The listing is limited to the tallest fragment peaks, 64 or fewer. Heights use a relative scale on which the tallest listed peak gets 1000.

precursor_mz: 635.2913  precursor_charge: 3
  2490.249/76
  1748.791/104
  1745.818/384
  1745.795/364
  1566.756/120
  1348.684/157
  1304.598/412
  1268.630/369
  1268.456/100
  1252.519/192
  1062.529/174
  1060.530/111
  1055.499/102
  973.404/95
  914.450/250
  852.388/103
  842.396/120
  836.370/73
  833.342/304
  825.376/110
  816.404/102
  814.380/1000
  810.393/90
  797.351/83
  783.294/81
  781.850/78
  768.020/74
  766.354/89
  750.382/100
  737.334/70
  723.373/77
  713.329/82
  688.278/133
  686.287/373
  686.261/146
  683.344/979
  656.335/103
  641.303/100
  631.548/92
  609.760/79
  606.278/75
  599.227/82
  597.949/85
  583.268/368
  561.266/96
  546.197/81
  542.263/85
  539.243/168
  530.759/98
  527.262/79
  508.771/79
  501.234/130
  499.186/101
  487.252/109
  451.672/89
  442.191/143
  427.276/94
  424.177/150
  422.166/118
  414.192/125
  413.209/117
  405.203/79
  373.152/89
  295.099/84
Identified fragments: 413.209 -> y(3) +HEK, 527.262 -> y(4) +N, 683.344 -> y(6) +GV, 814.380 -> y(7) +M, 1060.530 -> y(9) +FV, 530.759 -> y(9)^2+, 1304.598 -> y(11) +PM[+15.9949], 1745.795 -> y(16), 606.278 -> y(17)^3+ +A, 414.192 -> b(5), 797.351 -> y(7)-NH3, 737.334 -> y(13)-NH3^2+, 973.404 -> b(10)-H2O, 442.191 -> int(PSADA), 539.243 -> int(PSADAP)
Leading candidate: SAPSADAPM[+15.9949]FVMGVNHEK 0.50; SAPSADAP[+15.9949]MFVMGVNHEK 0.40

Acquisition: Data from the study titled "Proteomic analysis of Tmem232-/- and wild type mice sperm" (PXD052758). Species of origin: Mus musculus. The sample: material: sperm from caudal epididymis; time: 8 weeks old; multiplexed genotypes: Tmem232 knockout and wild type. Proteins were cut into peptides with trypsin. MS instrument: timsTOF Pro. Note that fragments of known charge are reported as if singly charged.